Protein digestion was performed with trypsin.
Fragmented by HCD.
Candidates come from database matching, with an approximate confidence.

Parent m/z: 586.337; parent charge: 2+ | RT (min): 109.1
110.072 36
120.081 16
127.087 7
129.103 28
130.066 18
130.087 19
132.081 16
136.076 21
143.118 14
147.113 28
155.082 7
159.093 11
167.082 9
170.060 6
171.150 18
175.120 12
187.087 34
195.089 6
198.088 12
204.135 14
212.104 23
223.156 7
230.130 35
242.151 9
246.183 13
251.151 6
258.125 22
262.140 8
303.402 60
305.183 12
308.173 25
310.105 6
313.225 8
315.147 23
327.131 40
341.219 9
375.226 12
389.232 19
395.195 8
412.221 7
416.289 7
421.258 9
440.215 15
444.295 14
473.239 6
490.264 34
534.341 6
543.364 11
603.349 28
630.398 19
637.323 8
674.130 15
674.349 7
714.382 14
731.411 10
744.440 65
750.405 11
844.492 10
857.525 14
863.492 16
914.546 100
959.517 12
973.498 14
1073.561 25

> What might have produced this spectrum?
AWGINSVGIVR (confidence 99%)

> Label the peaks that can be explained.
159.093 (imm W); 175.120 (y1); 230.130 (a2); 258.125 (b2); 315.147 (b3); 444.295 (y4); 543.364 (y5); 630.398 (y6); 744.440 (y7); 857.525 (y8); 914.546 (y9)

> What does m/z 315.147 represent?
m/z 315.147 represents b3, namely the first 3 residues (AWG), charge 1+.

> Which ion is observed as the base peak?
The peak at m/z 914.546 is assigned to y9, which represents the last 9 residues (GINSVGIVR), charge 1+.

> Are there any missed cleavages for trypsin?
No, none.